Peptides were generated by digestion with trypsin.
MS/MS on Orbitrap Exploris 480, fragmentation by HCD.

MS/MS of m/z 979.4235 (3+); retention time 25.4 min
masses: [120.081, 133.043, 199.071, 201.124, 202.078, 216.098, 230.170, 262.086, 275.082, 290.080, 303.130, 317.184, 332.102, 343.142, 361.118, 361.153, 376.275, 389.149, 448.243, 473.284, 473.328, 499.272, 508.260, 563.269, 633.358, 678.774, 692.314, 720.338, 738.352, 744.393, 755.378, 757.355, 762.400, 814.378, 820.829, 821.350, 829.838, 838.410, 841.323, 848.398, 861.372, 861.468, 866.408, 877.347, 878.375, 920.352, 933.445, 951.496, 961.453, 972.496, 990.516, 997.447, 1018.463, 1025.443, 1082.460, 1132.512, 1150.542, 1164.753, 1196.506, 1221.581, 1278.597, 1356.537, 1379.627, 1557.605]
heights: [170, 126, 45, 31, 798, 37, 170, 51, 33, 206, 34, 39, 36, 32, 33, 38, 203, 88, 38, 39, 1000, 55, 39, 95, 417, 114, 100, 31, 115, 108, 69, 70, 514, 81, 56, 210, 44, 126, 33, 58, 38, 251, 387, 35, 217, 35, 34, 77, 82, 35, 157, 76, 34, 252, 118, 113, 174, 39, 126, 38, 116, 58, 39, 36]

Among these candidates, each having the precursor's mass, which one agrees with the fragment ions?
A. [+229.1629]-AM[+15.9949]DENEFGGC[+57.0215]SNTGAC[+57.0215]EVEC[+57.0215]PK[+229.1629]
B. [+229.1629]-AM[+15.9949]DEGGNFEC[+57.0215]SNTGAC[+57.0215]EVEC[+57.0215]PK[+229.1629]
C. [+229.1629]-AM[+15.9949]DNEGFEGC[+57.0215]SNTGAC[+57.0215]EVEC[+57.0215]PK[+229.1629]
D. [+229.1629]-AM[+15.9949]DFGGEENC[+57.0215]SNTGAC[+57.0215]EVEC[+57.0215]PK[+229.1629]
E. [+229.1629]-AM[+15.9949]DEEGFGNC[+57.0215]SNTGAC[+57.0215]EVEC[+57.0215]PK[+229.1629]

Answer: E, [+229.1629]-AM[+15.9949]DEEGFGNC[+57.0215]SNTGAC[+57.0215]EVEC[+57.0215]PK[+229.1629].

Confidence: very strong
Interpreted peaks: {"120.081": "imm(F)", "133.043": "imm(C(cam))", "216.098": "int NT", "230.170": "cleaved tag", "262.086": "int C[+57.0215]E-CO", "275.082": "int NC[+57.0215]", "290.080": "int C[+57.0215]E", "303.130": "int SNT", "317.184": "y3²⁺", "332.102": "int GNC[+57.0215]", "361.118": "int AC[+57.0215]E", "376.275": "y1", "389.149": "int C[+57.0215]EV", "448.243": "b2", "473.328": "y2", "499.272": "b3-CH4SO", "563.269": "b3", "633.358": "y3", "692.314": "b4", "744.393": "y4-H2O", "757.355": "b5-CH4SO", "762.400": "y4", "814.378": "b6-CH4SO", "821.350": "b5", "861.468": "y5", "878.375": "b6", "972.496": "y6-H2O", "990.516": "y6", "997.447": "a7", "1018.463": "b8-CH4SO", "1025.443": "b7", "1082.460": "b8", "1132.512": "b9-CH4SO", "1150.542": "y7", "1196.506": "b9", "1221.581": "y8", "1278.597": "y9", "1356.537": "b10", "1557.605": "b12"}